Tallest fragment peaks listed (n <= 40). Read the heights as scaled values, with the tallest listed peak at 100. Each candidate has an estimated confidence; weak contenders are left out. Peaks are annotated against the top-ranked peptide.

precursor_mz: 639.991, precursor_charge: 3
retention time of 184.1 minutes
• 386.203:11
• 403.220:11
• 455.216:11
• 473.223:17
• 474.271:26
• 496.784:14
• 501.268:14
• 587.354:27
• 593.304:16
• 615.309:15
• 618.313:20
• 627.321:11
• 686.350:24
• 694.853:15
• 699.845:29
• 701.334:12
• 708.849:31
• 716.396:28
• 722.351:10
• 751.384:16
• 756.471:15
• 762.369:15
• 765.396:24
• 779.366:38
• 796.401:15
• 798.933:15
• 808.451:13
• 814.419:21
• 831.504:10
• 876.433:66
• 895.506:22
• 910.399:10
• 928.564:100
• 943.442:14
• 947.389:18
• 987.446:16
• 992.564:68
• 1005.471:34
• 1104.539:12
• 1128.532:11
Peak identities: y4 = 474.27 | y5 = 587.35 | y6 = 716.40 | y7 = 876.43 | y8 = 1005.47 | y9 = 1104.54 | b4 = 473.22 | b7 = 814.42 | y3-NH3 = 386.20 | y8-H2O = 987.45 | y13-NH3 2+ = 779.37 | b4-H2O = 455.22 | b7-H2O = 796.40
Candidate peptides:
* LTEELVEVEC(+57.02)ELAQQK [90%]
Modified residues: carbamidomethylation on C10
Share of listed intensity explained: 36%
Protein: Phosphohistidine phosphatase (BN1205_053370, V4ZC85)
Protein positions: 199-214
Taxon: Toxoplasma gondii
Precursor neutral mass: 1916.951 Da
Stretches of unproven order: L1-E4, L5-E7, A13-K16

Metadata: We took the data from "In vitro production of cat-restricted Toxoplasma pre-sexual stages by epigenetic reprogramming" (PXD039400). The study covers Homo sapiens and Toxoplasma gondii RH. Conditions of this sample: strain: RH AP2XII-1 mAID / AP2XI-2 mAID; material: infected human foreskin fibroblast cells; genotype: AP2XII-1 and AP2XI-2 conditional double knockdown (auxin-inducible degron); treatment: indole-3-acetic acid (AP2 depletion); time: 48 h; medium: DMEM with 10% fetal bovine serum. Enzyme: trypsin. MS used: Q Exactive HF.